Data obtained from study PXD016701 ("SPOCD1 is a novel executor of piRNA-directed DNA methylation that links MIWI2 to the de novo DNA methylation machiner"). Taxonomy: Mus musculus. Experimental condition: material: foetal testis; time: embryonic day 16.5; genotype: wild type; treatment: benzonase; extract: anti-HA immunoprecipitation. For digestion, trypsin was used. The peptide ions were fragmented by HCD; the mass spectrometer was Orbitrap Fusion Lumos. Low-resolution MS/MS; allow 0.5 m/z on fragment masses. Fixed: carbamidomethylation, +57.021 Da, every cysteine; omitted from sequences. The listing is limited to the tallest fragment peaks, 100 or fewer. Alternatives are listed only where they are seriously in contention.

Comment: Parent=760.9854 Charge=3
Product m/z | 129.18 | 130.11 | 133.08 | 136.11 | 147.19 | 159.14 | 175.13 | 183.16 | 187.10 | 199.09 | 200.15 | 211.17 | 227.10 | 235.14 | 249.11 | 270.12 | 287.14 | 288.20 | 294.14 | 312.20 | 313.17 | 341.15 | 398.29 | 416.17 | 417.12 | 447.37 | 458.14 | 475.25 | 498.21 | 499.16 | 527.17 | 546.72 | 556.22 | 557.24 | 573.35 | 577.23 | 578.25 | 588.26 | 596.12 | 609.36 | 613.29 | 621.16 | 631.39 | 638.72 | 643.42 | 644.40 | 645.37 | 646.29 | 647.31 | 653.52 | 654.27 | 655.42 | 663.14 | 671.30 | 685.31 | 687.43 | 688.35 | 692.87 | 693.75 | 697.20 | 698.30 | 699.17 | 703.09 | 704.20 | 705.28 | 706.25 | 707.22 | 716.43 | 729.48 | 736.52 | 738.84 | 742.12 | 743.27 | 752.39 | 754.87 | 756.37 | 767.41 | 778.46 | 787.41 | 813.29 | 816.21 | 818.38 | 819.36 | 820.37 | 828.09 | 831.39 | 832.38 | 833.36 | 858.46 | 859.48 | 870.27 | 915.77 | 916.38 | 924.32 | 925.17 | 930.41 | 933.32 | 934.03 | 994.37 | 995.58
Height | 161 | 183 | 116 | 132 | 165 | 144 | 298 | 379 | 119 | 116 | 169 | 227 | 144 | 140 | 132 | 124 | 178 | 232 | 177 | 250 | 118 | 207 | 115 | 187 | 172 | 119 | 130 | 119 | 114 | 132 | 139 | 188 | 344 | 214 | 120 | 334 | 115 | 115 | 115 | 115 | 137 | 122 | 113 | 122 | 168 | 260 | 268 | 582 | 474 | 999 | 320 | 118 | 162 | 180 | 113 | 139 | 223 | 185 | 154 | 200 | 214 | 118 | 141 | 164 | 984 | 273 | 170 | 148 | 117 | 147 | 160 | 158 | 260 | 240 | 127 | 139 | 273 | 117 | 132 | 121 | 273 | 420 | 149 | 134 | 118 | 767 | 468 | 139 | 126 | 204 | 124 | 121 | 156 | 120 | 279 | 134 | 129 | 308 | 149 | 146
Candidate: ESAQPENWSCNCIQCELR [99%]
Elemental formula: C91H141N29O34S3 | Mass error: -0.6 ppm | Bonds covered: 7 of 17 | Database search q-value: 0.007 | Protein match: G-protein coupled receptor-associated sorting protein 1 (Gprasp1, Q5U4C1) | Position in protein: 1083-1100 | Order not shown by the fragments: E1-Q4, P5-N7, W8-C12, C15-E16
Peak annotations:
- y5, 705.28
- y6, 818.38
- y4, 577.23
- y1, 175.13
- y5 isotope, 706.25
- y2, 288.20
- b4, 416.17
- y6 isotope, 819.36
- immonium W, 159.14
- b7, 756.37
- y14^2+ or b15^2+, 933.32
- b3-18 or y2-18, 270.12
- b2-18, 199.09
- y4 isotope, 578.25